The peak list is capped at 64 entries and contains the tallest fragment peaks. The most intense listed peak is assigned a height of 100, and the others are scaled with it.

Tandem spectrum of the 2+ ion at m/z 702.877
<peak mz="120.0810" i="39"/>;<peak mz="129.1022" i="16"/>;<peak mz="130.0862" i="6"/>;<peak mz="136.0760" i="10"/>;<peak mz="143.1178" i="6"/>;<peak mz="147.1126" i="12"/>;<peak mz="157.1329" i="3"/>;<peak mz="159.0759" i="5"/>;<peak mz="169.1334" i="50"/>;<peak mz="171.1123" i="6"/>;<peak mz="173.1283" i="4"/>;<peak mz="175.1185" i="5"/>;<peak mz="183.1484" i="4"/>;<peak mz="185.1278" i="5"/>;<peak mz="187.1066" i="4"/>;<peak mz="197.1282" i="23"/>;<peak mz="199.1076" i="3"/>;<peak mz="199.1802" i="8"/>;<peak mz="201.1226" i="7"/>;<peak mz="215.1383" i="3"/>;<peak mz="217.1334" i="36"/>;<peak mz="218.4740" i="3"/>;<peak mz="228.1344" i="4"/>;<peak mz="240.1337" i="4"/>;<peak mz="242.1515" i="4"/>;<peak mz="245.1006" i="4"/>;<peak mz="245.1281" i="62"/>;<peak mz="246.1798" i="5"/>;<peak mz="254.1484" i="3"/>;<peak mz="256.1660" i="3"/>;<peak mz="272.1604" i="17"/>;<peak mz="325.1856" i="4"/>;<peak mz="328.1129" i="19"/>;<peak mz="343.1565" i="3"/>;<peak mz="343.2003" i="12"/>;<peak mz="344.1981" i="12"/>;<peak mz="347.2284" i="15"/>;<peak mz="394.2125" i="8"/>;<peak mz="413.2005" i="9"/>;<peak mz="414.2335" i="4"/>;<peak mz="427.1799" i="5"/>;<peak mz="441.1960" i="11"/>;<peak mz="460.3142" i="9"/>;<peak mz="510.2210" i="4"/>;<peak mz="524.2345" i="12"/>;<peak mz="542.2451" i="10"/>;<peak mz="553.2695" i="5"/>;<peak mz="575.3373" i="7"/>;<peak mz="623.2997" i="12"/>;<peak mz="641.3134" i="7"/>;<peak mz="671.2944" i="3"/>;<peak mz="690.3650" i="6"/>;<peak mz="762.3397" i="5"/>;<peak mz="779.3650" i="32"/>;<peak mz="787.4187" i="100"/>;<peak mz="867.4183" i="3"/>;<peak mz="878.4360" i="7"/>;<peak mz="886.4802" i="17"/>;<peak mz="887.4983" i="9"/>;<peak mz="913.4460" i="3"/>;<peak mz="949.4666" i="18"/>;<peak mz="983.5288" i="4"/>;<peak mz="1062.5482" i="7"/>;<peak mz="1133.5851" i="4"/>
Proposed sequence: TGIAIAVPEGTYGR - 50%; TGLAIAVPEGTYGR - 50%
I/L variants: identical fragment masses.
Neutral mass: 1403.739 Da
Matched peaks for the leading candidate: 136.08 [Y immonium], 159.08 [b2], 175.12 [y1], 254.15 [b3-H2O], 272.16 [b3], 325.19 [b4-H2O], 343.20 [b4], 553.27 [y5], 762.34 [y7-NH3], 779.37 [y7], 878.44 [y8], 949.47 [y9], 1062.55 [y10], 1133.59 [y11]

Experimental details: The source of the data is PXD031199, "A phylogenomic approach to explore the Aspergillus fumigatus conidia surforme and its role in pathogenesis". Sample conditions: material: conidial surface peptides (trypsin shaving); medium: potato dextrose agar. The digest was prepared with trypsin. Acquisition was done on Q Exactive HF.